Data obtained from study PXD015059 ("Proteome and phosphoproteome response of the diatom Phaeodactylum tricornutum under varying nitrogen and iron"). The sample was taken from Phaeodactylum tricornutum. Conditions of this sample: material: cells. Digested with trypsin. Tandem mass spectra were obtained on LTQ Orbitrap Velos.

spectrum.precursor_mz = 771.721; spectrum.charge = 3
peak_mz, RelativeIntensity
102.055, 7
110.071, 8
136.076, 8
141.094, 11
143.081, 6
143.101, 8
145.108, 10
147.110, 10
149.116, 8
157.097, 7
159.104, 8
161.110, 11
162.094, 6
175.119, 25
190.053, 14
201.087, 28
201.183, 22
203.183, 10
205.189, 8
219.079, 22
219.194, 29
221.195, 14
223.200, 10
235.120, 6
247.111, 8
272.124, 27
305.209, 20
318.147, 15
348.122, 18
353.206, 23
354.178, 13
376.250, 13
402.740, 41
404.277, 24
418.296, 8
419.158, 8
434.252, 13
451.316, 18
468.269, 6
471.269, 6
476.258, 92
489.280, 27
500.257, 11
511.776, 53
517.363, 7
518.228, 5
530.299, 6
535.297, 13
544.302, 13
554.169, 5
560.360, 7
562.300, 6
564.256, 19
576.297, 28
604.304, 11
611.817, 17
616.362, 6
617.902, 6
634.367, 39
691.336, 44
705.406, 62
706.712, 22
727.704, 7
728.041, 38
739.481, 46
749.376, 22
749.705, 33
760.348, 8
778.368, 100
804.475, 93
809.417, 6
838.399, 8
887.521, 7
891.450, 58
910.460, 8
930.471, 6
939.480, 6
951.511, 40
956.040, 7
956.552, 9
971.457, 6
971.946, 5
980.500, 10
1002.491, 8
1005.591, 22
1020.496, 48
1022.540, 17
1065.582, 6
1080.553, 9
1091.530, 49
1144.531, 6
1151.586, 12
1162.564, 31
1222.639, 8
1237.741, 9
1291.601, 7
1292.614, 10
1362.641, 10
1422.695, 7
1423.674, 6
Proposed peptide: (itraq8)-ETVAVM(ox)AEAAELSSDTNVR
Probability: 99%
Modified residues: an iTRAQ 8-plex tag on the N-terminus and oxidation on M6
Explained intensity: 49%
Bond coverage: 16 of 18
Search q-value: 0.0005
From protein: SEC7 domain-containing protein (PHATRDRAFT_54143, B7FTA4)
Location: 1489-1507
Observed mass: 2312.141 Da
Assignments:
m/z 102.055: E immonium
m/z 143.081: internal AA
m/z 175.119: y1+
m/z 201.087: internal AE
m/z 219.079: internal M(ox)A
m/z 247.111: internal VM(ox)
m/z 272.124: internal AEA
m/z 305.209: whole tag
m/z 318.147: internal AVM(ox)
m/z 348.122: internal M(ox)AE
m/z 419.158: internal M(ox)AEA
m/z 434.252: b1+
m/z 471.269: y4-H2O+
m/z 489.280: y4+
m/z 535.297: b2+
m/z 604.304: y5+
m/z 616.362: b3-H2O+
m/z 634.367: b3+
m/z 691.336: y6+
m/z 705.406: b4+
m/z 760.348: y7-H2O+
m/z 778.368: y7+
m/z 804.475: b5+
m/z 891.450: y8+
m/z 951.511: b6+
m/z 1002.491: y9-H2O+
m/z 1020.496: y9+
m/z 1022.540: b7+
m/z 1091.530: y10+
m/z 1151.586: b8+
m/z 1162.564: y11+
m/z 1222.639: b9+
m/z 1291.601: y12+
m/z 1292.614: y12+ M+1
m/z 1362.641: y13+
m/z 1422.695: b11+